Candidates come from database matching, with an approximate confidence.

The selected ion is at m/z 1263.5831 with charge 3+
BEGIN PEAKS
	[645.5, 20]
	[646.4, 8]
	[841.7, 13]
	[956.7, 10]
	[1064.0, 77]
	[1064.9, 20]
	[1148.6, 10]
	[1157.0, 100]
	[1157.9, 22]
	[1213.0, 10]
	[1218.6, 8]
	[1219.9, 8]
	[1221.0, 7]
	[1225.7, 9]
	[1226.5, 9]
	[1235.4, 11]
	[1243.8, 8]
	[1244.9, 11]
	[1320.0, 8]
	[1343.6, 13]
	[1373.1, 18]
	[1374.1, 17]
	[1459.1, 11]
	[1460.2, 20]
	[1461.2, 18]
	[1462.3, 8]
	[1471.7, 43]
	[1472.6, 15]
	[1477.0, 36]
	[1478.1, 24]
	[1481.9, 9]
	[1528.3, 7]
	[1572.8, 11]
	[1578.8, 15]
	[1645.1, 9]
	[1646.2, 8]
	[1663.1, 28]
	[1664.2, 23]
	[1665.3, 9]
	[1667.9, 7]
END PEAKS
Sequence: no reliable match

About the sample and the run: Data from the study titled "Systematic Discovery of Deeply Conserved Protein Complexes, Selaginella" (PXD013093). The material is from Selaginella moellendorffii. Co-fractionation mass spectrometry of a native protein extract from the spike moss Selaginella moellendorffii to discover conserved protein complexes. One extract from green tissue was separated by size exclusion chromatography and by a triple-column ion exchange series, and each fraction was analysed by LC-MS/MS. Recorded for this sample: run type: fraction series; material: green tissue; extract: native protein extract, size exclusion chromatography; fraction: SEC fraction 26. Digestion of the proteins employed trypsin. The data come from Orbitrap Fusion Lumos. Low-resolution MS/MS; allow 0.5 m/z on fragment masses.